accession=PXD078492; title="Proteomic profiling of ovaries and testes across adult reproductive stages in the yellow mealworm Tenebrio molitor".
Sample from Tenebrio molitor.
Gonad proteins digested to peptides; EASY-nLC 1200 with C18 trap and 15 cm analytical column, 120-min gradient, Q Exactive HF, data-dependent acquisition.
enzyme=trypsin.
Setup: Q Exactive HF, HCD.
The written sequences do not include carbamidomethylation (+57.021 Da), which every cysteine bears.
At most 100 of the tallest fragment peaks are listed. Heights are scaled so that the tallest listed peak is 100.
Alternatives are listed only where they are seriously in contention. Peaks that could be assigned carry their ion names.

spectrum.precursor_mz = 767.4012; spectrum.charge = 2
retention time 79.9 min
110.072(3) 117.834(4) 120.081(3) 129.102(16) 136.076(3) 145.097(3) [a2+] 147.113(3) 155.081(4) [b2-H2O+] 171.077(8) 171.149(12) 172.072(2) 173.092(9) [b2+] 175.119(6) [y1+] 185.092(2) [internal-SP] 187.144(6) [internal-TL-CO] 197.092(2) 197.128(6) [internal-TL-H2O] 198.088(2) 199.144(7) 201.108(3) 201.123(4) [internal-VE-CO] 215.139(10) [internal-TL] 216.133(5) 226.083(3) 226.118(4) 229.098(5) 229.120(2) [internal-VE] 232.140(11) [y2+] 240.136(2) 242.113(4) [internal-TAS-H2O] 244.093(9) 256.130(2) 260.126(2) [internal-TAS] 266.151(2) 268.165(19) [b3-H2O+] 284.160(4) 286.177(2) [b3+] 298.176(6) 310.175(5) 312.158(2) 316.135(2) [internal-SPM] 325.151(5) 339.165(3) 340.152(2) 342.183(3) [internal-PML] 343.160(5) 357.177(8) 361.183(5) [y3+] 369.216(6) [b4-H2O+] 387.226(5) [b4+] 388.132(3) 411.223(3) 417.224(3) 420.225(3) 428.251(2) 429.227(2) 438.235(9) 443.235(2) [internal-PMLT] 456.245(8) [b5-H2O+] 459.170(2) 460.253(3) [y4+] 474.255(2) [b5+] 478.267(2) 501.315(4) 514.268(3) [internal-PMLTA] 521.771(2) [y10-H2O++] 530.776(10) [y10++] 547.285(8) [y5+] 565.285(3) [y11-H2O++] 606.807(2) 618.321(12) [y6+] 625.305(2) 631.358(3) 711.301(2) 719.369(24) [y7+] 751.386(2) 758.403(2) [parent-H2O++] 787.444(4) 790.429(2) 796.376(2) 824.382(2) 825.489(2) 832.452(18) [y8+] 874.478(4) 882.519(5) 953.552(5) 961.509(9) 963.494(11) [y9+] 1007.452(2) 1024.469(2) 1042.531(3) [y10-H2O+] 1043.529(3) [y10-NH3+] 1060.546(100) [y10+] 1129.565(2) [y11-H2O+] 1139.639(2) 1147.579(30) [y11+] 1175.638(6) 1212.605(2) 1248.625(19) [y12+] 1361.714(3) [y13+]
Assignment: ATLTSPMLTASVEGR
ID confidence: 0.99
Alternatives: none
Formula: C64H112N18O23S
Explained intensity: 62%
Bond coverage: 13 of 14
Precursor neutral mass: 1532.788 Da